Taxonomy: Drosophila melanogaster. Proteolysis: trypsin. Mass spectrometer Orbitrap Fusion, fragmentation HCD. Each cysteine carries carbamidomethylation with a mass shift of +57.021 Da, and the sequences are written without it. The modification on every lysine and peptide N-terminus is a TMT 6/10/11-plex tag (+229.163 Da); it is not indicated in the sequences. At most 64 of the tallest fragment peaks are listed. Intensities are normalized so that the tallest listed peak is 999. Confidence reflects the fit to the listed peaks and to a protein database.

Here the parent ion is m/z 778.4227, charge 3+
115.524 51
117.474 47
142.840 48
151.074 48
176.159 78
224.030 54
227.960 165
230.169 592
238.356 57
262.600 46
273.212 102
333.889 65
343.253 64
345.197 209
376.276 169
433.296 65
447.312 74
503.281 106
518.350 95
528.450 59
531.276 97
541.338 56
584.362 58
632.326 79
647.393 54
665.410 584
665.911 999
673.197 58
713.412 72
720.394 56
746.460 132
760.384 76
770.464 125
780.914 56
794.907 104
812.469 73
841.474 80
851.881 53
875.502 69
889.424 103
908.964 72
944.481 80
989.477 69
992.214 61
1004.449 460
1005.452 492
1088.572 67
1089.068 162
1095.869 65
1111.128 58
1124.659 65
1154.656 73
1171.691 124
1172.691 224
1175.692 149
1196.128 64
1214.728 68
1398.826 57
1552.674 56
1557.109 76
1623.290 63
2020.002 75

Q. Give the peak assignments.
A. 376.28 [y1 +K], 447.31 [y2 +A], 518.35 [y3 +A], 647.39 [y4 +E], 746.46 [y5 +V], 875.50 [y6 +E], 665.41 [y8^2 +PK], 345.20 [b1 +D], 531.28 [b2 +W], 632.33 [b3 +T], 760.38 [b4 +Q], 889.42 [b5 +E], 1004.45 [b6 +D], 503.28 [a2], 584.36 [internal-PKE], 812.47 [internal-PKEVE], 230.17 [whole tag], 1005.45 [b6+i]

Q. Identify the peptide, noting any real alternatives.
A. DWTQEDPKEVEAAK
Estimated confidence: almost certain, 99%

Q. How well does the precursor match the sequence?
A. The error is -2.4 ppm, given a calculated m/z of 778.4246.

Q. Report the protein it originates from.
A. Succinate--CoA ligase [ADP-forming] subunit beta, mitochondrial (ScsbetaA, Q95U38), residues 279 to 292.